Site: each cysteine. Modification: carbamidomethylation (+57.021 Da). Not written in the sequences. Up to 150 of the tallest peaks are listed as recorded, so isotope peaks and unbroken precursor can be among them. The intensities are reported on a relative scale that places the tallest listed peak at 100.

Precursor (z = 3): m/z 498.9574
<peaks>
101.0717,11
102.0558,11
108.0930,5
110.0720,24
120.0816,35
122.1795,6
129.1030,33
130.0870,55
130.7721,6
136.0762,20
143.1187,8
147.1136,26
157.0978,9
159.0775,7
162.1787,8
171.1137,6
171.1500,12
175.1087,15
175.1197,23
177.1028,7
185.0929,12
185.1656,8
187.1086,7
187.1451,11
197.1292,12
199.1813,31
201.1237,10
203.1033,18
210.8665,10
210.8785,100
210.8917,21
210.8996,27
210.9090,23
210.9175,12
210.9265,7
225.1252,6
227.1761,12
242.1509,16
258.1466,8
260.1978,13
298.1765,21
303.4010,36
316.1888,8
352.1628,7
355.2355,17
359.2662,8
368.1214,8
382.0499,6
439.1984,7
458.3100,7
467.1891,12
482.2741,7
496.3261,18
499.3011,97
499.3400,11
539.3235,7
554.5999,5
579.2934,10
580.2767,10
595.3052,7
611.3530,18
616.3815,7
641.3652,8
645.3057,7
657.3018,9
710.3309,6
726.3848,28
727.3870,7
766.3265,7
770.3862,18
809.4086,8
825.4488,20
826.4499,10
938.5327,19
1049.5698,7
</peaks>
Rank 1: TTLLQIVDN[+0.9840]HVIK (confidence 0.99)
Mods: deamidation on N9
Theoretical neutral mass: 1493.8453 Da
Mass error: +3.4 ppm
Organism: Drosophila melanogaster
Neutral mass: 1493.850 Da
Residues the ladder does not order: L4-Q5
Fragment annotation: 130.09 -> y1-NH3 | 129.10 -> y1-H2O | 726.38 -> y6 | 147.11 -> y1 | 110.07 -> immonium H | 298.18 -> b3-H2O | 825.45 -> y7 | 938.53 -> y8 | 203.10 -> b2 | 496.33 -> y4 | 611.35 -> y5 | 355.24 -> internal LLQ | 175.11 -> a2 | 260.20 -> y2 | 467.19 -> internal VDN[+0.9840]H | 185.09 -> b2-H2O | 101.07 -> immonium Q | 826.45 -> y7 iso1 | 368.12 -> internal DN[+0.9840]H | 316.19 -> b3 | 359.27 -> y3 | 727.39 -> y6 iso1 | 1049.57 -> y9-NH3 | 539.32 -> b5-H2O | 352.16 -> internal N[+0.9840]HV

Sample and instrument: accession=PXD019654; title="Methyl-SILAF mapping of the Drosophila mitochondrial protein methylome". Origin (species): Drosophila melanogaster. The digesting enzyme was trypsin. Note that fragmentation was by HCD.